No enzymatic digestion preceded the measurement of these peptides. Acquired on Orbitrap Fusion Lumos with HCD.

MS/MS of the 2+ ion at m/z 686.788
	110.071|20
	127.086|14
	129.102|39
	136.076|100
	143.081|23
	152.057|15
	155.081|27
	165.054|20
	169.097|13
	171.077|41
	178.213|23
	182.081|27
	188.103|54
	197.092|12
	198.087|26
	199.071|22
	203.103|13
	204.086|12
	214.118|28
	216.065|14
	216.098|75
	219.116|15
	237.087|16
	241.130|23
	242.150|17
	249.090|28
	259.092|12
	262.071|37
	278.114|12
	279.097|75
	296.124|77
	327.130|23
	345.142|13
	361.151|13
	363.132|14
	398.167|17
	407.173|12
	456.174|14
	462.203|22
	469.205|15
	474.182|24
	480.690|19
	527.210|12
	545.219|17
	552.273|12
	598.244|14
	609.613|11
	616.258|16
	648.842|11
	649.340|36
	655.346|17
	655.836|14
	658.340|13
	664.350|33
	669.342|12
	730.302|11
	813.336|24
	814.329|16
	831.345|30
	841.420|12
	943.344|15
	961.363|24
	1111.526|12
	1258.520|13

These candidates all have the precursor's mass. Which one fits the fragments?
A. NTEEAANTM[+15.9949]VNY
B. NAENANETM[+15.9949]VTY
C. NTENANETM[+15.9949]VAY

Best fit: A

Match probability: 0.99
What each peak is:
136.076: immonium Y
143.081: internal AA
182.081: y1
188.103: a2
198.087: b2-H2O
199.071: b2-NH3
214.118: internal VN
216.098: b2
249.090: internal TM[+15.9949]
259.092: internal EE
278.114: y2-H2O
279.097: y2-NH3
296.124: y2
327.130: b3-H2O
345.142: b3
361.151: internal M[+15.9949]VN
363.132: internal NTM[+15.9949]
456.174: b4-H2O
462.203: internal NTM[+15.9949]V
474.182: b4
527.210: b5-H2O
545.219: b5
598.244: b6-H2O
616.258: b6
730.302: b7
813.336: b8-H2O
814.329: b8-NH3
831.345: b8
961.363: b9-NH3
1258.520: y11